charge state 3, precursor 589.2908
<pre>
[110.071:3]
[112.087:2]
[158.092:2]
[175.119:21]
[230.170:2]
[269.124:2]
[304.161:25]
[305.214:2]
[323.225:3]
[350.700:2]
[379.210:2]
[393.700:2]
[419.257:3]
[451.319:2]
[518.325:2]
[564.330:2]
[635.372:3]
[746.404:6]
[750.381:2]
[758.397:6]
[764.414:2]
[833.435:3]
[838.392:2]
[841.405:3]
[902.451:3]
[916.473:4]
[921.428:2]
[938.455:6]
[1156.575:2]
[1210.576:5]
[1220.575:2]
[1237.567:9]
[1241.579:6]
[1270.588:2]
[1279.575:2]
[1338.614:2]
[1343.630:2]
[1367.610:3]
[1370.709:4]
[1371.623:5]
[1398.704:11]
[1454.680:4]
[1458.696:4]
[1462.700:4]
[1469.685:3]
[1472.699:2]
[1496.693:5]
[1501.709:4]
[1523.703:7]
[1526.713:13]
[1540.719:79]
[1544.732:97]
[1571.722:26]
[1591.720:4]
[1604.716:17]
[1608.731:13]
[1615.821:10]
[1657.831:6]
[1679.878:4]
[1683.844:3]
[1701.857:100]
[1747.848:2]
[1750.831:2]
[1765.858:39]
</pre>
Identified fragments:
- y1+, 175.119
- y2+, 304.161
- y6+, 746.404
- y7+, 833.435
- b3+, 564.330
- b4+, 635.372
- b9+, 1220.575
- b11+, 1462.700
- y1-NH3+, 158.092
- y8-CH4SO+, 916.473
- b9-CH4SO+, 1156.575
- b11-CH4SO+, 1398.704
- prec+, 1765.858
- Imm-R-NH3, 112.087
- whole tag, 305.214
Possible identities:
1) (tmtpro)-TGTAEM(ox)SSILEER, carrying a sodium ion in place of a proton (+21.982 Da) at an undetermined site, possible

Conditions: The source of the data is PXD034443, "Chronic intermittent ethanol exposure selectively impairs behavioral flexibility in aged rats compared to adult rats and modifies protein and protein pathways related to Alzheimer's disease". The sample was prepared from Rattus norvegicus. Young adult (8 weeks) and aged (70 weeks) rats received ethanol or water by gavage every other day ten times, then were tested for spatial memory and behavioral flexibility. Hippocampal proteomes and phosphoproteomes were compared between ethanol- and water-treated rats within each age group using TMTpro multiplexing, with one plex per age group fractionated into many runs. Experimental condition: material: hippocampus; time: aged (70 weeks old at start); tmt mix: ethanol gavage and water gavage rats; fraction: 10. Digestion of the proteins employed trypsin. These spectra were measured on Q Exactive HF.